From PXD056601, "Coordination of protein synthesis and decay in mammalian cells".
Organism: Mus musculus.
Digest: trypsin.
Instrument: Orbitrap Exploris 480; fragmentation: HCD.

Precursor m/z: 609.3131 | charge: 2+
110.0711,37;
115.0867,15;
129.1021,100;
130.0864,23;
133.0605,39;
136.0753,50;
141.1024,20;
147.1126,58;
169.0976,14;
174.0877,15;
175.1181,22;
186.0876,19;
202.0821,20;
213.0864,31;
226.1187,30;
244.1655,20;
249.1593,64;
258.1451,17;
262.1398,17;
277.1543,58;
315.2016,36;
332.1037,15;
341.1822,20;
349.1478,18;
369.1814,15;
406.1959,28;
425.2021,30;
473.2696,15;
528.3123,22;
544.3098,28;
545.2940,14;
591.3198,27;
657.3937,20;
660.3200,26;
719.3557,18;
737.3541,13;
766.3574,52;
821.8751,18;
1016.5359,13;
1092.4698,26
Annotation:
- y1-18, 129.10
- y1-17, 130.09
- y1, 147.11
- a2, 174.09
- b2, 202.08
- y3, 315.20
- y5, 473.27
- y6, 544.31
- y7, 657.39
- y11, 1016.54
Putative peptide: NSSSNALAGTPAK (prob. 0.90)
Modified residues: none
Molecular formula: C49H84N16O20
Calculated mass: 1216.6048 Da
Precursor mass error: +5.6 ppm
Explained intensity: 29%
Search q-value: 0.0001
Protein: RAD51-associated protein 1 (Rad51ap1, Q8C551)
Protein positions: 296-308
Protein's organism: Mus musculus
Measured neutral mass: 1216.612 Da